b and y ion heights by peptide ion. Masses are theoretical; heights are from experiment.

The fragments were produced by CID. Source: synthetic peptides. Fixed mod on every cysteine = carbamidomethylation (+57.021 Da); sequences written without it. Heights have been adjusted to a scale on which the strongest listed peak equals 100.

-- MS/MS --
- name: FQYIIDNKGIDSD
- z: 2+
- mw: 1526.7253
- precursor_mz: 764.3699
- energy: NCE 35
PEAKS
221.077=2.5 [y2]
276.134=37.1 [b2]
336.104=10.5 [y3]
432.191=0.7 [y8++]
439.198=45.3 [b3]
449.188=1.4 [y4]
506.209=6.3 [y5]
540.280=1.9 [b9++]
545.275=0.8 [y10++]
552.282=41.2 [b4]
596.822=5.7 [b10++]
626.806=4.2 [y11++]
634.304=9.3 [y6]
654.335=64.3 [b11++]
665.366=35.4 [b5]
690.836=4.3 [y12++]
697.851=39.5 [b12++]
748.347=26.3 [y7]
780.393=14.6 [b6]
863.374=80.0 [y8]
894.436=3.6 [b7]
976.458=100.0 [y9]
1022.531=10.3 [b8]
1079.552=7.0 [b9]
1089.542=44.2 [y10]
1192.636=61.0 [b10]
1252.606=82.1 [y11]
1307.663=18.6 [b11]
1394.695=0.1 [b12]

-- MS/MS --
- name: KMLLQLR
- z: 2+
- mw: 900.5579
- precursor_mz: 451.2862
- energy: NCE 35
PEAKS
175.119=3.2 [y1]
260.143=5.0 [b2]
265.176=0.1 [y4++]
288.203=3.6 [y2]
307.688=0.1 [b5++]
321.719=0.5 [y5++]
373.227=4.2 [b3]
387.239=1.5 [y6++]
416.262=10.5 [y3]
486.311=3.9 [b4]
529.346=22.9 [y4]
614.369=1.1 [b5]
642.430=73.1 [y5]
727.453=2.7 [b6]
773.470=100.0 [y6]

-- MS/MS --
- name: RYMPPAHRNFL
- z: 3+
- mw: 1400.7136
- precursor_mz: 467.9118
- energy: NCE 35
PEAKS
226.110=3.8 [b3++]
274.636=20.3 [b4++]
279.170=3.6 [y2]
320.172=11.6 [b2]
323.163=11.9 [b5++]
343.690=62.3 [y5++]
358.681=6.4 [b6++]
379.209=2.4 [y6++]
393.213=10.7 [y3]
427.211=10.1 [b7++]
427.735=15.6 [y7++]
451.212=100.0 [b3]
476.262=23.9 [y8++]
505.261=9.2 [b8++]
541.782=4.0 [y9++]
548.265=11.5 [b4]
549.314=28.0 [y4]
562.283=16.4 [b9++]
623.313=3.8 [y10++]
635.817=26.0 [b10++]
645.318=23.9 [b5]
686.373=40.5 [y5]
716.355=34.6 [b6]
757.410=20.7 [y6]
853.414=1.1 [b7]
854.463=15.5 [y7]
951.516=1.2 [y8]
1009.515=0.5 [b8]
1082.556=0.4 [y9]

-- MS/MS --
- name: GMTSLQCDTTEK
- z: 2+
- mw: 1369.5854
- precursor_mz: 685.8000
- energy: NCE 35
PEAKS
276.155=2.5 [y2]
290.117=7.9 [b3]
377.149=11.8 [b4]
377.158=11.8 [y6++]
377.203=11.8 [y3]
441.187=2.1 [y7++]
478.251=10.7 [y4]
490.233=14.1 [b5]
497.729=7.0 [y8++]
541.245=6.2 [y9++]
591.769=77.4 [y10++]
593.278=17.3 [y5]
618.292=11.9 [b6]
657.289=2.5 [y11++]
753.308=63.6 [y6]
778.322=5.2 [b7]
881.367=100.0 [y7]
893.349=6.5 [b8]
994.397=31.5 [b9]
994.451=31.5 [y8]
1081.483=34.7 [y9]
1095.445=3.0 [b10]
1182.531=10.0 [y10]
1224.487=6.0 [b11]

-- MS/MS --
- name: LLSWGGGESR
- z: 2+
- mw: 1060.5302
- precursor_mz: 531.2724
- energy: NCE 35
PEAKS
175.119=1.0 [y1]
227.175=22.4 [b2]
253.122=0.1 [y5++]
262.151=4.8 [y2]
314.207=9.0 [b3]
374.672=1.3 [y7++]
391.194=0.9 [y3]
418.188=18.2 [y8++]
448.215=3.4 [y4]
474.730=5.2 [y9++]
500.287=6.3 [b4]
505.237=12.9 [y5]
557.308=3.4 [b5]
562.258=43.0 [y6]
614.330=1.1 [b6]
671.351=0.3 [b7]
748.337=21.2 [y7]
800.394=2.1 [b8]
835.369=100.0 [y8]
887.426=0.8 [b9]
948.453=2.5 [y9]

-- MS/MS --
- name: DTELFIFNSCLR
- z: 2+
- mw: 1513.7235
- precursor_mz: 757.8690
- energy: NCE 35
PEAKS
217.082=0.4 [b2]
288.203=4.1 [y2]
346.124=10.4 [b3]
448.234=17.0 [y3]
455.234=0.1 [y7++]
459.209=17.9 [b4]
528.768=0.7 [y8++]
535.266=29.1 [y4]
585.310=3.6 [y9++]
606.277=41.6 [b5]
649.309=52.1 [y5]
700.356=1.0 [y11++]
719.361=66.7 [b6]
796.377=100.0 [y6]
866.429=32.0 [b7]
909.461=62.5 [y7]
980.472=15.2 [b8]
1056.530=52.9 [y8]
1067.504=11.5 [b9]
1169.614=8.0 [y9]
1227.535=4.5 [b10]
1298.656=0.7 [y10]
1340.619=7.9 [b11]

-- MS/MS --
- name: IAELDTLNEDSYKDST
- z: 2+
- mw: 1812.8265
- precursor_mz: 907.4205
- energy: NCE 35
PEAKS
314.171=11.2 [b3]
322.124=1.6 [y3]
427.255=8.4 [b4]
450.219=29.4 [y4]
529.717=0.7 [y9++]
542.282=14.5 [b5]
586.259=0.1 [y10++]
613.283=14.2 [y5]
636.783=0.4 [y11++]
643.330=17.3 [b6]
694.297=2.7 [y12++]
700.315=23.7 [y6]
746.862=6.7 [b13++]
750.839=5.1 [y13++]
756.414=29.2 [b7]
804.375=73.5 [b14++]
815.342=47.0 [y7]
815.360=47.0 [y14++]
847.891=100.0 [b15++]
850.878=5.3 [y15++]
870.457=10.4 [b8]
944.384=16.9 [y8]
999.499=18.3 [b9]
1058.427=67.0 [y9]
1114.526=21.6 [b10]
1171.511=20.9 [y10]
1201.558=10.2 [b11]
1272.559=33.5 [y11]
1364.622=24.1 [b12]
1387.586=35.3 [y12]
1492.717=17.0 [b13]
1500.670=14.7 [y13]
1607.744=10.6 [b14]
1629.713=5.6 [y14]
1694.776=0.7 [b15]
1700.750=0.9 [y15]

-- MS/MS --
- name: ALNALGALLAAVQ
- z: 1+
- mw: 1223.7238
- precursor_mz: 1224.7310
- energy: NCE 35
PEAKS
370.208=0.1 [b4]
388.219=0.1 [y4]
483.293=0.1 [b5]
540.314=0.1 [b6]
611.351=0.2 [b7]
614.387=0.1 [y6]
685.424=0.1 [y7]
724.435=1.6 [b8]
837.519=5.4 [b9]
855.530=0.1 [y9]
908.556=13.5 [b10]
926.567=0.1 [y10]
979.594=40.9 [b11]
1040.610=0.1 [y11]
1078.662=100.0 [b12]

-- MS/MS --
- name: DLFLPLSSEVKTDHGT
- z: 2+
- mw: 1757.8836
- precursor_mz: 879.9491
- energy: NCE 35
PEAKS
314.146=3.5 [y3]
376.187=34.0 [b3]
429.173=3.7 [y4]
487.233=0.7 [y9++]
489.271=10.1 [b4]
530.221=6.5 [y5]
586.324=2.6 [b5]
587.291=1.5 [y11++]
615.342=0.6 [b11++]
635.817=37.6 [y12++]
658.315=11.7 [y6]
692.359=13.2 [y13++]
699.408=2.8 [b6]
723.380=0.9 [b13++]
757.384=14.2 [y7]
765.894=14.3 [y14++]
786.440=4.8 [b7]
791.909=29.6 [b14++]
820.420=18.1 [b15++]
822.436=14.0 [y15++]
873.472=0.3 [b8]
886.427=1.5 [y8]
973.458=13.6 [y9]
1002.514=2.8 [b9]
1060.491=17.0 [y10]
1101.583=7.5 [b10]
1173.575=4.6 [y11]
1229.678=1.8 [b11]
1270.627=100.0 [y12]
1330.725=6.5 [b12]
1383.711=3.9 [y13]
1445.752=4.5 [b13]
1530.780=0.5 [y14]